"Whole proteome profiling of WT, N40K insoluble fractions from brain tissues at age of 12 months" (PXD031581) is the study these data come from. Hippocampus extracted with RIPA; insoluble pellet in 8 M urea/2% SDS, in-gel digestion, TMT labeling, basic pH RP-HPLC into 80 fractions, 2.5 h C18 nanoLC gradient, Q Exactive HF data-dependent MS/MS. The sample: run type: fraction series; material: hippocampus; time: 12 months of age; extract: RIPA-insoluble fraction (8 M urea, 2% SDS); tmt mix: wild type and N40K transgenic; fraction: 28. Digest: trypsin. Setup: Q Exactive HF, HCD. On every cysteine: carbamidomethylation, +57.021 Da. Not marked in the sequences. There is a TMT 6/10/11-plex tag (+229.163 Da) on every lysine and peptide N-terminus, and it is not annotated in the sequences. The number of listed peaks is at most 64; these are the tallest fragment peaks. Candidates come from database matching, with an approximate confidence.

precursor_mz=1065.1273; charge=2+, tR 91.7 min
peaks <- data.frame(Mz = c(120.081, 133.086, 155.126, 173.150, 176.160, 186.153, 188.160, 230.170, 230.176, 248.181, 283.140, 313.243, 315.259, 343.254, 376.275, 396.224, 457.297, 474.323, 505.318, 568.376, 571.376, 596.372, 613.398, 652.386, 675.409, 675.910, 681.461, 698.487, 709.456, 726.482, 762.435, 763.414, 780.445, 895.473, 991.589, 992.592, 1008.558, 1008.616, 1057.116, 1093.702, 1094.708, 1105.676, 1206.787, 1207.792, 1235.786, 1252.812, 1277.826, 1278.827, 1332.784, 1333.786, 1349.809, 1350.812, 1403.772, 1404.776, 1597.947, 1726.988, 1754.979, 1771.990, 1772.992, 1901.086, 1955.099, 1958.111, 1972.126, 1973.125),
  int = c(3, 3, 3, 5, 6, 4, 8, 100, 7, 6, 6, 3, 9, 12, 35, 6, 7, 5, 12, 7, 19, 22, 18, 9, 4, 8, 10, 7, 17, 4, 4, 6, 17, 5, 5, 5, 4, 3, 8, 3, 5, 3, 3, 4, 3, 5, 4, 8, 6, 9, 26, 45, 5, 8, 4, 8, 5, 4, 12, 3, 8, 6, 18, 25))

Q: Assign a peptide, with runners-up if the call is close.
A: INRLPANLLDQFEK
Estimated confidence: almost certain

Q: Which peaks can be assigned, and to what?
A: 376.275 [y1], 505.318 [y2], 652.386 [y3], 780.445 [y4], 895.473 [y5], 1008.558 [y6], 1403.772 [y10], 343.254 [b1], 457.297 [b2], 613.398 [b3], 726.482 [b4], 1008.616 [b7], 1349.809 [b10], 675.409 [b10++], 762.435 [y4-H2O], 763.414 [y4-NH3], 596.372 [b3-NH3], 709.456 [b4-NH3], 991.589 [b7-NH3], 1332.784 [b10-NH3], 315.259 [a1], 698.487 [a4], 283.140 [PAN internal], 396.224 [LPAN internal], 120.081 [imm F], 230.170 [cleaved tag], 992.592 [b7-NH3 isotope], 1333.786 [b10-NH3 isotope], 1404.776 [y10 isotope]

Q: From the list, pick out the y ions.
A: y1, y2, y3, y4, y5, y6 and y10.

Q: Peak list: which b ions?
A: b1, b2, b3, b4, b7 and b10.

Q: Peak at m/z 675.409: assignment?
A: The peak at m/z 675.409 is b10++: the first 10 residues (INRLPANLLD), charge 2+.